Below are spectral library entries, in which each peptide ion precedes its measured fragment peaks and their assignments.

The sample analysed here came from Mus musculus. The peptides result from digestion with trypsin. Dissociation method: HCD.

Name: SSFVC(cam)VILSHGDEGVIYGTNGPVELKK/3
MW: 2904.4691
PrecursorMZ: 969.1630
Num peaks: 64
202.108 12
216.304 22
275.208 13 y2
284.186 10
285.134 16
304.128 51 b3-H2O
322.139 33 b3
388.292 13 y3
421.210 19 b4
485.284 21
567.358 12
603.327 22 y11++
659.869 13 y12++
680.306 13 b6
744.843 21 b14++
770.483 27 y7
780.377 18
793.382 13 b7
794.376 13 b15++
795.366 14
880.444 10
884.507 22 y8
908.449 17
912.425 10
951.468 42
952.456 11
956.989 12 y18++
957.485 18 y18++ M+1
959.975 34
985.563 22 y9
986.534 11
1000.506 25 y19++
1001.496 17
1021.519 11
1025.535 10
1042.589 83 y10
1057.049 18 y20++
1057.552 32 y20++ M+1
1068.478 14
1113.591 32 y21++
1117.514 13
1139.539 11
1163.131 18 y22++
1164.113 12
1167.547 20
1168.531 12
1187.610 11
1205.650 100 y11
1207.630 13
1234.618 21 y23-NH3++
1235.603 11
1243.141 46 y23++
1292.682 17 y24++
1293.658 15
1302.623 11 b12
1318.753 34 y12
1319.735 28
1329.608 10
1488.679 31 b14
1587.744 56 b15
1589.724 15
1638.776 10
1700.836 24 b16
1701.817 18
Est. probability: 99%

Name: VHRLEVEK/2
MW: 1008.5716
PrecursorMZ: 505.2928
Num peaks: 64
70.066 17
72.081 14 imm(V)
84.081 52 imm(K-NH3)
86.097 19 imm(L/I)
91.058 14
101.071 6
102.055 14 imm(E)
110.072 24 imm(H)
112.087 7 imm(R-NH3)
120.081 32
129.102 100 y1-H2O
130.086 44 y1-NH3
136.076 9
147.113 86 y1
149.045 24
150.045 7
151.041 9
166.061 8
167.056 36
168.056 11
169.052 8
175.118 22
200.139 10
207.112 10
215.988 34
235.108 6
237.133 10 b2
239.096 8
240.134 19
258.144 27 y2-H2O
260.197 7
276.154 16 y2
281.051 12
283.049 21
299.061 52
301.059 57
318.186 18 b5++
322.187 19
344.976 6
346.974 17
360.027 7
361.027 14
367.717 11 b6++
382.706 6
400.986 7
416.037 8
417.033 31
418.994 27
432.237 12 b7++
432.744 6
441.207 11
455.761 17 y7++
464.734 10
470.188 8
473.249 18
487.225 16
488.191 25
496.732 9
574.267 8
635.363 21 b5
734.428 15 b6
751.335 7
835.483 6
863.485 17 b7
Est. probability: 95%

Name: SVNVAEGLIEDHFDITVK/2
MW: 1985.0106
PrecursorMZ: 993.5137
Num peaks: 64
147.113 21 y1
159.113 26 a2
171.112 11 internal-VA
175.119 14
186.124 28 internal-VN-CO
187.108 24 b2
214.119 21 internal-VN
227.102 8
244.166 8
246.182 10 y2
278.114 8
285.155 10 internal-NVA
301.150 100 b3
302.833 7
328.152 7
347.228 21 y3
372.227 24
400.220 36 b4
426.236 10
453.245 9 b5-H2O
454.234 7 b5-NH3
460.313 14 y4
471.260 13 b5
575.338 8 y5
639.312 8 b7-H2O
657.317 10 b7
693.870 9 y12++
706.443 12
722.406 12 y6
757.319 9
758.891 7
770.403 8 b8
793.907 16 y14++
843.438 7 y15++
855.425 8
859.467 27 y7
870.410 7
900.469 16 y16++
927.431 7
971.457 7
974.487 18 y8
976.486 11
984.488 16
999.498 7
1040.499 9
1056.479 7
1103.539 30 y9
1127.516 7
1141.544 8
1199.583 7 y10-NH3
1216.620 39 y10
1240.586 11
1241.606 8
1262.607 8
1264.596 10
1329.691 13 y11
1369.672 8
1386.725 50 y12
1497.741 9 y13-H2O
1515.770 29 y13
1526.720 10 b14
1586.808 50 y14
1612.891 13
1639.785 7 b15
Est. probability: 99%

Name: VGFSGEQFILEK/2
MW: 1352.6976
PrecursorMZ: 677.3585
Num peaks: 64
101.071 8 imm(Q)
110.072 6
120.081 100 imm(F)
129.102 17 a2
130.086 9 y1-NH3
136.076 14
147.113 19 y1
157.097 14 b2
159.077 3
159.092 3
159.113 3
171.113 3
173.128 6
175.119 9
177.102 11 internal-GF-CO
185.128 3
186.124 3
191.118 6
199.181 3 internal-IL-CO
201.123 4
202.108 4
203.103 11
205.097 6 internal-GF
207.113 9 internal-FS-CO
215.139 5 internal-LE-CO
216.047 6
216.069 3
217.134 4
219.114 3
227.176 4 internal-IL
231.096 9
235.108 9 internal-FS
240.135 3
243.135 3 internal-LE
258.144 8 y2-H2O
260.197 5
276.159 9 y2
292.129 5 internal-GFS
302.828 4
304.166 5 b3
316.167 3
389.241 18 y3
404.196 3
502.324 8 y4
535.792 5
549.233 4
560.289 4
577.343 7
611.316 4
649.395 7 y5
662.314 3
716.380 4
726.332 9
777.453 7 y6
839.426 7
906.493 6 y7
963.517 21 y8
965.498 3
1009.531 8
1013.572 3
1050.548 29 y9
1123.576 5
1197.600 3
1254.636 9 y11
Est. probability: 99%

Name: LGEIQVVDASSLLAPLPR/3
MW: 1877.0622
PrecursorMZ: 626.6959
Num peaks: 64
130.086 7
136.075 20
147.112 13
158.044 5
171.112 7 b2
173.128 6 internal-SL-CO
175.118 15 y1
183.114 5 internal-SL-H2O
183.148 8
185.128 8 internal-LA
187.070 8 internal-GE
195.112 8
199.180 10 internal-LL-CO
200.139 8 internal-QV-CO
201.122 10 internal-SL
202.107 16
213.122 10
215.101 5 internal-VD
227.174 5 internal-LL
228.134 6 internal-QV
239.138 6
241.657 12 y4++
242.152 7
245.126 5
255.144 13 y2-NH3
260.195 7
261.158 7
272.169 14 y2
284.185 6
300.155 11 b3
302.817 12
307.144 5
385.251 7 y3
413.239 6 b4
425.773 13
440.250 7
482.308 100 y4
485.285 5
526.324 13
541.298 10 b5
553.344 62 y5
585.330 11
640.358 13 b6
654.307 5
666.429 50 y6
698.416 5
699.414 10
735.445 13
736.435 6
739.433 7 b7
779.509 6 y7
854.449 11 b8
866.541 6 y8
914.449 9
925.501 6 b9
926.523 11
968.560 7
994.503 6 b10-H2O
1027.528 6
1063.524 9
1081.536 8 b11-H2O
1099.549 6 b11
1139.630 5 y11
1194.612 5 b12-H2O
Est. probability: 99%

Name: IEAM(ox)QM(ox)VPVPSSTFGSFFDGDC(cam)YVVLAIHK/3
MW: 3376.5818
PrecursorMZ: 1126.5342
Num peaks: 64
243.134 14 b2
244.165 14
266.161 17 y2-H2O
276.100 15 internal-M(ox)Q
284.171 40 y2
314.171 17 b3
355.160 19
397.257 23 y3
461.206 20 b4
468.295 40 y4
522.204 13 internal-M(ox)QM(ox)V
581.376 38 y5
589.263 15 b5
593.244 22
605.203 11
646.281 12
664.289 12
672.300 13 b6-CH4SO
680.444 39 y6
722.286 22
736.299 32 b6
771.371 30 b7-CH4SO
772.364 12
779.515 19 y7
789.357 15
793.345 11
807.368 19 a7
835.367 83 b7
842.413 16 y14++
932.417 12 b8
942.570 11 y8
967.498 19 b9-CH4SO
1031.490 95 b9
1033.477 13
1073.460 24
1094.552 12
1102.610 26 y9
1103.580 11
1108.522 11
1117.020 13 y20-NH3++
1117.567 17
1165.044 14 y21-H2O++
1165.567 18
1166.048 17
1174.064 100 y21++
1175.536 22
1245.537 13
1269.572 12
1272.122 45 y23++
1274.662 57 y11
1276.630 14
1321.671 18 y24++
1322.653 19
1389.686 66 y12
1536.751 67 y13
1551.779 17
1567.750 13
1683.817 27 y14
1770.821 15
1827.888 43 y16
1828.867 35
1974.972 18 y17
1975.946 15
2347.042 15
Est. probability: 99%